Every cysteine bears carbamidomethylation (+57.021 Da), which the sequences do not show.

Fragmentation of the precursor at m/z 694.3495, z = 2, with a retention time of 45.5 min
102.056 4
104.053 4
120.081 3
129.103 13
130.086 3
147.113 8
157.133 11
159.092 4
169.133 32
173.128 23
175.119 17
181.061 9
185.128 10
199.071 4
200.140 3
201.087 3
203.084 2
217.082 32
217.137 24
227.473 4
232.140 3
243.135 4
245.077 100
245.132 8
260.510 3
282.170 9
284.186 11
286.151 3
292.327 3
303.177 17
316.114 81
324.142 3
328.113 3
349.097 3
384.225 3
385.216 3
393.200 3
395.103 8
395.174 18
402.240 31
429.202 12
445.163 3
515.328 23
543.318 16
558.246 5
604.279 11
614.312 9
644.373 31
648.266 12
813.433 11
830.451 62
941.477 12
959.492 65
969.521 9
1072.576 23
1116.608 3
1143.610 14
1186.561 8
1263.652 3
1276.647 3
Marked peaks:
ion	m/z
b(2)	245.077
b(3)	316.114
y(7)	959.492
y(6)	830.451
a(2)	217.082
y(5)	644.373
y(3)	402.240
y(8)	1072.576
y(4)	515.328
y(1)	175.119
y(2)	303.177
y(9)	1143.610
y(7)-H2O	941.477
b(4)	429.202
int(AL-CO)	157.133
y(6)-NH3	813.433
int(AL)	185.128
b(5)	558.246
int(LE)	243.135
immonium W	159.092
immonium E	102.056
y(2)-NH3	286.151
int(EA)	201.087
y(3)-NH3	385.216
Putative peptide: DEALEWELVQR (very strong, 99%)
Modifications: none | Precursor error: +4.7 ppm | Share of listed intensity explained: 67% | Species: Myxococcus xanthus | Precursor neutral mass: 1386.684 Da

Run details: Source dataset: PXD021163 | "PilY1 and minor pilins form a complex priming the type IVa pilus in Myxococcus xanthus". Material from Myxococcus xanthus DK 1622 was analysed. Protease: trypsin. MS/MS acquired on Q Exactive.